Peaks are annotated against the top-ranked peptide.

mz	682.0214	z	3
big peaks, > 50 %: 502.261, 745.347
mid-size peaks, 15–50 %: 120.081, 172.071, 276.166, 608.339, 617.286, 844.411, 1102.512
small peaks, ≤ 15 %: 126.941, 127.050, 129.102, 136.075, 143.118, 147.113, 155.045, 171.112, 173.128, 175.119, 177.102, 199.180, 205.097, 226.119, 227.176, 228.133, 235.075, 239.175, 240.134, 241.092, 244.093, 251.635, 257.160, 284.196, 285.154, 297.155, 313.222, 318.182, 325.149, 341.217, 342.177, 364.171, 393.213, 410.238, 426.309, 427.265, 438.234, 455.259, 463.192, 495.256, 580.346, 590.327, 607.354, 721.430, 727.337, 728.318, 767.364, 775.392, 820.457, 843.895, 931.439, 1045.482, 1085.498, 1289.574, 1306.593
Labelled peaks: 175.119 [y1 +R], 276.166 [y2 +T], 502.261 [y4 +PE], 251.635 [y4++], 617.286 [y5 +D], 745.347 [y6 +Q], 844.411 [y7 +V], 931.439 [y8 +S], 1045.482 [y9 +N], 1102.512 [y10 +G], 1306.593 [y12 +GF], 172.071 [b2 +GN], 285.154 [b3 +L], 342.177 [b4 +G], 455.259 [b5 +L], 727.337 [y6-H2O], 728.318 [y6-NH3], 364.171 [y6-H2O++], 1289.574 [y12-NH3], 155.045 [b2-NH3], 325.149 [b4-NH3], 438.234 [b5-NH3], 495.256 [b6-NH3], 607.354 [b7-H2O], 608.339 [b7-NH3], 721.430 [b8-NH3], 257.160 [a3], 427.265 [a5], 143.118 [internal LG-CO], 171.112 [internal LG], 177.102 [internal GF-CO], 199.180 [internal LI-CO], 205.097 [internal GF], 227.176 [internal LI], 228.133 [internal NL], 244.093 [internal QD], 284.196 [internal LGL], 318.182 [internal IGF], 341.217 [internal LGLG], 120.081 [immonium F]
Rank 1: GNLGLGLIGFGNSVQDPETR - secure, 99%
Mods: none
Molecular formula: C88H142N26O30
Precursor error: +1.9 ppm
Matched intensity: 83%
Cleavages seen: 14 of 19
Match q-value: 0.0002
Residues whose order the peaks leave open: G1-N2, G6-I8, G9-F10, P17-E18

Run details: Enzyme used for proteolysis: trypsin. Fragmented by HCD.